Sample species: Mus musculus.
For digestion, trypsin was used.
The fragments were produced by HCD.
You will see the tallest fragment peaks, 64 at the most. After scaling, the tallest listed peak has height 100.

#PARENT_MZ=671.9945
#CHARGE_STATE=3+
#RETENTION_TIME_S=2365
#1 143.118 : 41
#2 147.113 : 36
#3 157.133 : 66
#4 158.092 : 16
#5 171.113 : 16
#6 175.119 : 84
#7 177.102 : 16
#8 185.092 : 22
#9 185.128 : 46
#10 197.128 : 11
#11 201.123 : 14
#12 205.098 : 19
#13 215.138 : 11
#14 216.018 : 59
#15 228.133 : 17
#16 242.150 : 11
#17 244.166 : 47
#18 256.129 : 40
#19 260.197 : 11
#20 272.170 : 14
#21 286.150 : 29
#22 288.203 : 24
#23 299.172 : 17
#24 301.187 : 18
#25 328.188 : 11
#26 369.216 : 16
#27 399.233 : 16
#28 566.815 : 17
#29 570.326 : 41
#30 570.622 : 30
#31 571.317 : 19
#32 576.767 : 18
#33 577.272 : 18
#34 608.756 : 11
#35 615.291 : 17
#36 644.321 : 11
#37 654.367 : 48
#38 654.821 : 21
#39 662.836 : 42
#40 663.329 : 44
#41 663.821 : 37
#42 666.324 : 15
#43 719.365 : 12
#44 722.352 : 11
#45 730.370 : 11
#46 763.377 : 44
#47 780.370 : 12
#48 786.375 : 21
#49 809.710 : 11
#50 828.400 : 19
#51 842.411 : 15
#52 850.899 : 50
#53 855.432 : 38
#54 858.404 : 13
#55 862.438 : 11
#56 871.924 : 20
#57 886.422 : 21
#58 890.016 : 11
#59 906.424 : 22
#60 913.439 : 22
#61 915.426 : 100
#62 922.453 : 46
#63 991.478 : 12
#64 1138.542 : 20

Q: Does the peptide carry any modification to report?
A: None to report.

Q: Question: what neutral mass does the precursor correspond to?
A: 2012.962 Da, where the mass equals 3 times (m/z − 1.00728).

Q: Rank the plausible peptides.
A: {"ALEEESRAHEVSMQELR": "99%"}

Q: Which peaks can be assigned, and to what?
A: a2 157.133, y1-NH3 158.092, y1 175.119, b2 185.128, y2 288.203, y3-H2O 399.233, b10²⁺ 576.767, b10²⁺+i 577.272, precursor-NH3³⁺ 666.324, y6 763.377, y13²⁺ 786.375, y14²⁺ 850.899, y7 862.438, b8 886.422, y15-H2O²⁺ 906.424, y15²⁺ 915.426, y8 991.478

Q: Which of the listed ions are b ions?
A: b2, b8 and b10.